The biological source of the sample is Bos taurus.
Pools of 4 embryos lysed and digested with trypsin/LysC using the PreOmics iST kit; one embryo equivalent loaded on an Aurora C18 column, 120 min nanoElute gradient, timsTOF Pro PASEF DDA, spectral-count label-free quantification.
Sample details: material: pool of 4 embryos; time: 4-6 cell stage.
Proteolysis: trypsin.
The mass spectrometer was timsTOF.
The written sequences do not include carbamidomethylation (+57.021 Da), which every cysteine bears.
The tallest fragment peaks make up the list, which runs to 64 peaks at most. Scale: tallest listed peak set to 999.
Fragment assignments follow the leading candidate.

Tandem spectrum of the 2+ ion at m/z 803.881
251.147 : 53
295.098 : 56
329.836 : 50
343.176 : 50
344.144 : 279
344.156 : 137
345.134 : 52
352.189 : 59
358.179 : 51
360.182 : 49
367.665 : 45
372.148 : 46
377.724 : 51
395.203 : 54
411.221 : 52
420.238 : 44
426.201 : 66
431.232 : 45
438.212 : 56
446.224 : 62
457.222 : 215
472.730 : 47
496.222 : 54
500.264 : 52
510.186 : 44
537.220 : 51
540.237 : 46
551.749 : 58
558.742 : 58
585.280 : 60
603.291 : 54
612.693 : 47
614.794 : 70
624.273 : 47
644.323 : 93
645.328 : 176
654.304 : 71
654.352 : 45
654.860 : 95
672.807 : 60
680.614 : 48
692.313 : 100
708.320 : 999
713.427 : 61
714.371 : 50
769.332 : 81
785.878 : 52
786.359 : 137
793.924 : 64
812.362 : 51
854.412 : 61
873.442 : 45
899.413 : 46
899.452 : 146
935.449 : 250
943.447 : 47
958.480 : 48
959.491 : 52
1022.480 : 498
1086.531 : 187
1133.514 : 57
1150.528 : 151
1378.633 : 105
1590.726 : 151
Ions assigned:
708.320	y6
935.449	y8
1022.480	y9
1150.528	y10
1378.633	y12
344.144	b3
457.222	b4
585.280	b5
786.359	b7
899.452	b8
360.182	y3-NH3
446.224	y4-H2O
644.323	y6-CH4SO
958.480	y9-CH4SO
1086.531	y10-CH4SO
1133.514	y10-NH3
654.304	b6-H2O
769.332	b7-NH3
358.179	int LPM(+15.99)
959.491	y9-CH4SO iso1
Hits:
- DLDLQSNLPM(+15.99)SETK	99%
Explained intensity: 57%; Bonds covered: 7 of 13; Taxon: Bos taurus